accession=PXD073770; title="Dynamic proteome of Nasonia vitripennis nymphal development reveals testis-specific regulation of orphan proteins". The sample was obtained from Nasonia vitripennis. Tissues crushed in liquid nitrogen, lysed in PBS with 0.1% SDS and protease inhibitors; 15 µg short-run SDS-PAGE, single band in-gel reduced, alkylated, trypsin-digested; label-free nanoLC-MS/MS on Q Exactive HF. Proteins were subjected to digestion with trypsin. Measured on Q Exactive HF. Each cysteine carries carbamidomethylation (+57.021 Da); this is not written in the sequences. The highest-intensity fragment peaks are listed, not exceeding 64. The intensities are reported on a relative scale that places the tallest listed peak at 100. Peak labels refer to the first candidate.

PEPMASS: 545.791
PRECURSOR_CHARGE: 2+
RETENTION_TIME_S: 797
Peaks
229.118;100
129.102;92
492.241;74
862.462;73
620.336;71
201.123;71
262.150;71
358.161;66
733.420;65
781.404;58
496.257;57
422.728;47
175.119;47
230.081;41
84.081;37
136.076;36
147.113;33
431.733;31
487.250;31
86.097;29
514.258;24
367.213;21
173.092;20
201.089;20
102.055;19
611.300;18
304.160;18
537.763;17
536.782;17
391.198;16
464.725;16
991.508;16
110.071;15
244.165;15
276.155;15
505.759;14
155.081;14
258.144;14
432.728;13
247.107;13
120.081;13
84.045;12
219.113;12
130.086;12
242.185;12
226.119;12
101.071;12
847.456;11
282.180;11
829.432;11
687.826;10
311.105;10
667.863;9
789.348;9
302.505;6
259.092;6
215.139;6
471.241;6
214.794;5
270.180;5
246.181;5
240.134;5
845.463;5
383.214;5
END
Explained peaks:
84.045 imm E-H2O
84.081 imm K-NH3
86.097 imm L/I
102.055 imm E
175.119 y1+
201.123 a2+
229.118 b2+
242.185 int LK
259.092 int EE
262.150 y2+
358.161 b3+
367.213 y6++
422.728 y7-H2O++
431.733 y7++
471.241 b4+
487.250 y8-H2O++
492.241 y4+
496.257 y8++
536.782 precursor-H2O++
620.336 y5+
733.420 y6+
829.432 b7+
862.462 y7+
991.508 y8+
Likeliest peptide: VEELKTESR
Match probability: 99%
Mods: none
Elemental formula: C45H79N13O18
Calculated monoisotopic mass: 1089.5666 Da